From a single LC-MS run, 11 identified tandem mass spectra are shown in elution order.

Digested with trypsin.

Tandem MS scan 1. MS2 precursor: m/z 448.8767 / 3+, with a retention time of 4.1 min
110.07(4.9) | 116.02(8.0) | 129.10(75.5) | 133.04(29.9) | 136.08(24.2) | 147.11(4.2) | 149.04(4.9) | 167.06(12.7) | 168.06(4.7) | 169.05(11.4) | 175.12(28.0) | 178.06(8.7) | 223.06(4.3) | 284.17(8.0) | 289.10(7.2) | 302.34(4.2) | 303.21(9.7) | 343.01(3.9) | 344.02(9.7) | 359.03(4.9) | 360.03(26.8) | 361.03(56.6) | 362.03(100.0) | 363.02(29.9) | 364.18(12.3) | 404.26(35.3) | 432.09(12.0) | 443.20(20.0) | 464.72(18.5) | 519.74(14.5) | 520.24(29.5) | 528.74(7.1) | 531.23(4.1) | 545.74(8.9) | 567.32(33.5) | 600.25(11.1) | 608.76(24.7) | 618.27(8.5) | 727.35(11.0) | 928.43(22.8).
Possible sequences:
1) KC(+57.02)QGGSC(+57.02)YTKR: 0.99
Explained intensity: 48% | Cleavages seen: 9 of 10 | Species: Homo sapiens | Measured neutral mass: 1343.608 Da
Peak identities:
- y1+, 175.12
- y2+, 303.21
- y3+, 404.26
- y4+, 567.32
- y4++, 284.17
- y5+, 727.35
- y5++, 364.18
- y8+, 928.43
- y8++, 464.72
- y9++, 528.74
- y10++, 608.76
- b5+, 531.23
- b6+, 618.27
- y9-H2O++, 519.74
- y9-NH3++, 520.24
- b6-H2O+, 600.25
- parent-NH3+++, 443.20
- C(+57.02)Q internal, 289.10
- imm(C(cam)), 133.04
- imm(Y), 136.08

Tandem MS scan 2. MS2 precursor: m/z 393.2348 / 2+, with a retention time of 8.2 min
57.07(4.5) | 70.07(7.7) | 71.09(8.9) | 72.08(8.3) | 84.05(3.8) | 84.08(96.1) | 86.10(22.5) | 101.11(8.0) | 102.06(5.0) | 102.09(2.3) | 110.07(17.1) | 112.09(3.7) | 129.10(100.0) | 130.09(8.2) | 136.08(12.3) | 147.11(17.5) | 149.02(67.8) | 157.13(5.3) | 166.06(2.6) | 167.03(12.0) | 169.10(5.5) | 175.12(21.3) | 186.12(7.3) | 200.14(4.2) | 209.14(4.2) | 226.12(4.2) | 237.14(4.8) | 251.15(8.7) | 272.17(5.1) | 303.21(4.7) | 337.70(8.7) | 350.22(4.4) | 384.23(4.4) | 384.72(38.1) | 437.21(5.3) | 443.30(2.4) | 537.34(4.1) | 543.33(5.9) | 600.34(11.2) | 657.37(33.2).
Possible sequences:
1) KGGPGITR: 0.95
Explained intensity: 46% | Cleavages seen: 4 of 7 | Measured neutral mass: 784.455 Da
Peak identities:
- y1+, 175.12
- y5+, 543.33
- y5++, 272.17
- y6+, 600.34
- y7+, 657.37
- b2+, 186.12
- b2-NH3+, 169.10
- b3-NH3+, 226.12
- a1+, 101.11
- parent-H2O++, 384.23
- parent-NH3++, 384.72
- imm(P), 70.07
- imm(K-NH3), 84.08
- imm(L/I), 86.10
- imm(R-NH3), 112.09

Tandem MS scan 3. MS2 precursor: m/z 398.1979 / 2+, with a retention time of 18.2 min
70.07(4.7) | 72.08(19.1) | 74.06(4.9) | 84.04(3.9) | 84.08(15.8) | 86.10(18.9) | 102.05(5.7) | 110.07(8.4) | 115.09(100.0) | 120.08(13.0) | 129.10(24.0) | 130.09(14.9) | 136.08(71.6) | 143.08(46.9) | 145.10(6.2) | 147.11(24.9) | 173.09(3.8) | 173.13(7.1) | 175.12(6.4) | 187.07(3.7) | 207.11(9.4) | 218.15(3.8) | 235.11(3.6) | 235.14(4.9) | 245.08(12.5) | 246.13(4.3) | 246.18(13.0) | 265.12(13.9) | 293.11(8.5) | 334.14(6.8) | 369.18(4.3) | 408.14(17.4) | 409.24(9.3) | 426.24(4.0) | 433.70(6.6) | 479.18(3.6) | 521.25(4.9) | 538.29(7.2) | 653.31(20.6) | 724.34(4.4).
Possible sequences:
1) AADEYVK: 0.99
Explained intensity: 77% | Cleavages seen: 5 of 6 | Measured neutral mass: 794.381 Da
Peak identities:
- y1+, 147.11
- y2+, 246.18
- y3+, 409.24
- y5+, 653.31
- y6+, 724.34
- b2+, 143.08
- y1-H2O+, 129.10
- y1-NH3+, 130.09
- a2+, 115.09
- AD internal, 187.07
- DE internal, 245.08
- EY-CO internal, 265.12
- EY internal, 293.11
- DEY internal, 408.14
- ADEY internal, 479.18
- imm(V), 72.08
- imm(E-H2O), 84.04
- imm(K-NH3), 84.08
- imm(E), 102.05
- imm(Y), 136.08

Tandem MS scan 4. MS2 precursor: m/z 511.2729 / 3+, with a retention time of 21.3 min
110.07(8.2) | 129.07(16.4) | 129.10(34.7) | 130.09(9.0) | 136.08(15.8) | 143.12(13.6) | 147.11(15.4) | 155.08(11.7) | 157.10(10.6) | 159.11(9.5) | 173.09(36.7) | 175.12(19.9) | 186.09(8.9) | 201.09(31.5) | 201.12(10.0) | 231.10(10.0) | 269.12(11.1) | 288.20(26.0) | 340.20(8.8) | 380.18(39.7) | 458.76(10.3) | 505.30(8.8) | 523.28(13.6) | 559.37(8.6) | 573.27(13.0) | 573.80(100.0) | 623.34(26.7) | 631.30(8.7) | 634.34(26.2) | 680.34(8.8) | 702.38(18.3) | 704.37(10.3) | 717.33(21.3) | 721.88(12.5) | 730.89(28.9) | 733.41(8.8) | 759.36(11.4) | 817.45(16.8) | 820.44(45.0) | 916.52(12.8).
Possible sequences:
1) AGGTVTEVEEAGKKR: 0.99
Explained intensity: 52% | Cleavages seen: 10 of 14 | Measured neutral mass: 1530.797 Da
Peak identities:
- y1+, 175.12
- y5+, 559.37
- y7+, 817.45
- y8+, 916.52
- y8++, 458.76
- y9++, 523.28
- y10++, 573.80
- y11++, 623.34
- y13++, 702.38
- y14++, 730.89
- b2+, 129.07
- b3+, 186.09
- y14-H2O++, 721.88
- b4-H2O+, 269.12
- EA-CO internal, 173.09
- EA internal, 201.09
- TV internal, 201.12
- TE internal, 231.10

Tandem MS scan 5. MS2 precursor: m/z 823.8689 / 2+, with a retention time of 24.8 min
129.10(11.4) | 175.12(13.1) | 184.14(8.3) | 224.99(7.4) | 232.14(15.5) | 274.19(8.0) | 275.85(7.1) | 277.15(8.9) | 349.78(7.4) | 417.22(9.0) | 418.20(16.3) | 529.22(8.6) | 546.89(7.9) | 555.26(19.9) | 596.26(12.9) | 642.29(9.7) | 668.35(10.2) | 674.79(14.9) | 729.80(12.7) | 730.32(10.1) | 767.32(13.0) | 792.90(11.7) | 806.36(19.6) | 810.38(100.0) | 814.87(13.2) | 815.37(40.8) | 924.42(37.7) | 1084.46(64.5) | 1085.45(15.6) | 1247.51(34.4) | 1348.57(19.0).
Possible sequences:
1) LGQTYC(+57.02)NPASHGEGR: 0.99
Explained intensity: 74% | Cleavages seen: 11 of 14 | Measured neutral mass: 1645.723 Da
Peak identities:
- y1+, 175.12
- y2+, 232.14
- y4+, 418.20
- y5+, 555.26
- y6+, 642.29
- y8+, 810.38
- y9+, 924.42
- y10+, 1084.46
- y11+, 1247.51
- y12+, 1348.57
- y12++, 674.79
- y14++, 767.32
- y13-H2O++, 729.80
- y13-NH3++, 730.32
- parent-H2O++, 814.87
- parent-NH3++, 815.37

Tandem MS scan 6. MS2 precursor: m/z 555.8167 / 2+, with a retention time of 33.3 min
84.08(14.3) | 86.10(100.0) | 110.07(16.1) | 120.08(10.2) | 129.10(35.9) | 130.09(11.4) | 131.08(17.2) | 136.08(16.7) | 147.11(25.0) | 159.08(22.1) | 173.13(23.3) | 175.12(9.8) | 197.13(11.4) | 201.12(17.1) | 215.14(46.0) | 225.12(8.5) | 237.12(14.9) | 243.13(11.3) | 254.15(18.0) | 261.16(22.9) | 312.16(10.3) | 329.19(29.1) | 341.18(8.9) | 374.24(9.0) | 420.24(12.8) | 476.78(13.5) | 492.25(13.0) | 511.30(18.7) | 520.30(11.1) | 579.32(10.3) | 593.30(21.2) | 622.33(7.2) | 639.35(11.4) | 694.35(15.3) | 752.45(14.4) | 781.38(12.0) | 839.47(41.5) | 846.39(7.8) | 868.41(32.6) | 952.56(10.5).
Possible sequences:
1) ASLSLQHINK: 0.99
Explained intensity: 63% | Cleavages seen: 9 of 9 | Measured neutral mass: 1109.619 Da
Peak identities:
- y1+, 147.11
- y2+, 261.16
- y3+, 374.24
- y4+, 511.30
- y5+, 639.35
- y6+, 752.45
- y7+, 839.47
- y7++, 420.24
- y8+, 952.56
- y8++, 476.78
- y9++, 520.30
- b2+, 159.08
- y1-H2O+, 129.10
- y1-NH3+, 130.09
- y5-NH3+, 622.33
- b3-H2O+, 254.15
- b4-H2O+, 341.18
- a2+, 131.08
- SL-CO internal, 173.13
- SL internal, 201.12
- imm(K-NH3), 84.08
- imm(L/I), 86.10
- imm(H), 110.07

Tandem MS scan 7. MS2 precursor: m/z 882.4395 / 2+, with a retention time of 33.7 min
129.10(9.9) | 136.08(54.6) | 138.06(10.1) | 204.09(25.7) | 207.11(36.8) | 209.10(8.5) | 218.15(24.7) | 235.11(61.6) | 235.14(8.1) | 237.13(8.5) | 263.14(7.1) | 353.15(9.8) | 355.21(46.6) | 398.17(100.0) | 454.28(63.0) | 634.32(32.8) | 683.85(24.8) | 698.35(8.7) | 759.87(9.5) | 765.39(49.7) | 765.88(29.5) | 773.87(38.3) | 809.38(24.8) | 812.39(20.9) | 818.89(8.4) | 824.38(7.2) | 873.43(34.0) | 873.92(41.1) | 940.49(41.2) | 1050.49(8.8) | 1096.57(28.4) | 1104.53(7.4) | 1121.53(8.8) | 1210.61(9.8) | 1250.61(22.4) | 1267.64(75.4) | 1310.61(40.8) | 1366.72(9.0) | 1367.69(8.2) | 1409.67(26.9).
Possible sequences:
1) SFYVGNGVKNEDVHAK: 0.99
Explained intensity: 88% | Cleavages seen: 12 of 15 | Measured neutral mass: 1762.864 Da
Peak identities:
- y2+, 218.15
- y3+, 355.21
- y4+, 454.28
- y6+, 698.35
- y7+, 812.39
- y8+, 940.49
- y10+, 1096.57
- y11+, 1210.61
- y12+, 1267.64
- y12++, 634.32
- y13+, 1366.72
- y13++, 683.85
- y14++, 765.39
- b2+, 235.11
- b3+, 398.17
- b8+, 824.38
- b12+, 1310.61
- b13+, 1409.67
- b14++, 773.87
- b15++, 809.38
- y1-H2O+, 129.10
- y12-NH3+, 1250.61
- a2+, 207.11
- parent-H2O++, 873.43
- parent-NH3++, 873.92
- HA internal, 209.10
- YV-CO internal, 235.14
- VH internal, 237.13
- YV internal, 263.14
- imm(Y), 136.08

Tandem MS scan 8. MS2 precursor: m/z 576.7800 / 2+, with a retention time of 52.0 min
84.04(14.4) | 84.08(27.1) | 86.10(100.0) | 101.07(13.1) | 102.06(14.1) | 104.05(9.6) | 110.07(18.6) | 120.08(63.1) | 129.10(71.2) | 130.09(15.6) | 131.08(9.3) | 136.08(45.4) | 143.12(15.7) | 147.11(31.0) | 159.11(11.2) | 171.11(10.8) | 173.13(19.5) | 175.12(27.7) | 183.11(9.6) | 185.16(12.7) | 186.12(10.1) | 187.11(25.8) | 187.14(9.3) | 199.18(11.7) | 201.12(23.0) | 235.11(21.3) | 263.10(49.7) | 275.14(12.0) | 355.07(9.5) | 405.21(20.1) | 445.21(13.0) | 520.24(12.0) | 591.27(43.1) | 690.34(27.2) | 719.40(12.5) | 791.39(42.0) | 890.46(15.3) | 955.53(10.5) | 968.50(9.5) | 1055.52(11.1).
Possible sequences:
1) FDVTVADGGSGK: 0.99
Explained intensity: 61% | Cleavages seen: 7 of 11 | Measured neutral mass: 1151.545 Da
Peak identities:
- y1+, 147.11
- y5+, 405.21
- y6+, 520.24
- y7+, 591.27
- y8+, 690.34
- y9+, 791.39
- y10+, 890.46
- b2+, 263.10
- y1-H2O+, 129.10
- y1-NH3+, 130.09
- y2-H2O+, 186.12
- y2-NH3+, 187.11
- b4-H2O+, 445.21
- a2+, 235.11
- VA-CO internal, 143.12
- VA internal, 171.11
- VT-CO internal, 173.13
- VT-H2O internal, 183.11
- VT internal, 201.12
- imm(K-NH3), 84.08
- imm(F), 120.08

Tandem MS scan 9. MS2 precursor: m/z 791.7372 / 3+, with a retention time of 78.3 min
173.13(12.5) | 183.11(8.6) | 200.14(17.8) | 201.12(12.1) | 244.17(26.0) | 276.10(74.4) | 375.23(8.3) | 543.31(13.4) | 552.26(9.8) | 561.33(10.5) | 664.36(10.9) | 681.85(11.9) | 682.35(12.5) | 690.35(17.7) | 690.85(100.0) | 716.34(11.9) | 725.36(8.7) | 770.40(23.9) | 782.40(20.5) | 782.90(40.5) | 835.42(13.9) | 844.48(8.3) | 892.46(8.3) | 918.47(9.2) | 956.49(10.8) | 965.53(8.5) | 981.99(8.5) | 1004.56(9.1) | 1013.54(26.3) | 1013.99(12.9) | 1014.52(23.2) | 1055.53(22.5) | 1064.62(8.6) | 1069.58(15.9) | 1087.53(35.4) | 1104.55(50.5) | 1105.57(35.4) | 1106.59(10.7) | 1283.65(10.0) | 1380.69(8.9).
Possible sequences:
1) AKFDELTHDLVEM(+15.99)TAEPVRR: 0.90
Explained intensity: 28% | Cleavages seen: 5 of 19 | Measured neutral mass: 2372.190 Da
Peak identities:
- y9+, 1104.55
- y14++, 835.42
- y16++, 956.49
- y17++, 1013.99
- y18++, 1087.53
- y18+++, 725.36
- b2+, 200.14
- y17-CH4SO++, 981.99
- y18-CH4SO++, 1055.53
- b2-NH3+, 183.11
- b12-H2O+, 1380.69
- parent-CH4SO+++, 770.40

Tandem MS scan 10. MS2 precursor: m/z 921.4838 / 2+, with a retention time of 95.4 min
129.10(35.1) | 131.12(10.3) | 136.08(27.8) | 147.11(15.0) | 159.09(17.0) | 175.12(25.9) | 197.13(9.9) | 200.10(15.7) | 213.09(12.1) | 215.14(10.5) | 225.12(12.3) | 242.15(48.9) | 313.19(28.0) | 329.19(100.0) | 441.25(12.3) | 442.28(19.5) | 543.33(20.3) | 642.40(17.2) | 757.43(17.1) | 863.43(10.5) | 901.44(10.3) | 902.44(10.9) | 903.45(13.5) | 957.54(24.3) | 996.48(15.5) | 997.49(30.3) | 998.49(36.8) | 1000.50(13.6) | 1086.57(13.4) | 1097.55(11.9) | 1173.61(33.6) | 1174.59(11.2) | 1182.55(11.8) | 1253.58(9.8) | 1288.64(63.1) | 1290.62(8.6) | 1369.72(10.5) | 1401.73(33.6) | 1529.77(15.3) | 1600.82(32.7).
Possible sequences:
1) IQAQLDSESLDVTLPGR: 0.99
Explained intensity: 63% | Cleavages seen: 12 of 16 | Measured neutral mass: 1840.953 Da
Peak identities:
- y1+, 175.12
- y3+, 329.19
- y4+, 442.28
- y5+, 543.33
- y6+, 642.40
- y7+, 757.43
- y9+, 957.54
- y11+, 1173.61
- y12+, 1288.64
- y13+, 1401.73
- y14+, 1529.77
- y15+, 1600.82
- b2+, 242.15
- b3+, 313.19
- b4+, 441.25
- b2-NH3+, 225.12
- b11-H2O+, 1182.55
- TL-H2O internal, 197.13
- QA internal, 200.10
- TL internal, 215.14

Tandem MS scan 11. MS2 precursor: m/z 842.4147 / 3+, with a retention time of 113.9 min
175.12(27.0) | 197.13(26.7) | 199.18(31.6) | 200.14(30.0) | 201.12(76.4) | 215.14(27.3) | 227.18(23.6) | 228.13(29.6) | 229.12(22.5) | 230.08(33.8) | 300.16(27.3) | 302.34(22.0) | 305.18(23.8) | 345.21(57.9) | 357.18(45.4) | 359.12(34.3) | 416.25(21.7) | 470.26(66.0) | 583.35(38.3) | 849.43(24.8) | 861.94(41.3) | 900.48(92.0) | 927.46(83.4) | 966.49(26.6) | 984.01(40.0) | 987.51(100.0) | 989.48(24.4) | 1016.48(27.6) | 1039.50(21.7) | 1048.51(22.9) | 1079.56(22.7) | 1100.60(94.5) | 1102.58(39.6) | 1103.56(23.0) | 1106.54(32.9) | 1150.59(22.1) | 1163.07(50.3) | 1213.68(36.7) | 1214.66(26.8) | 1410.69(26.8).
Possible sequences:
1) SINDEIMAQIMEAITKM(+15.99)EGVTGK: 0.90
Explained intensity: 32% | Cleavages seen: 10 of 22 | Measured neutral mass: 2524.222 Da
Peak identities:
- y3+, 305.18
- y9+, 966.49
- y10+, 1079.56
- y11+, 1150.59
- y13+, 1410.69
- y16++, 861.94
- y17++, 927.46
- y18++, 984.01
- y19++, 1048.51
- y21++, 1163.07
- b2+, 201.12
- y19-H2O++, 1039.50
- NDE internal, 359.12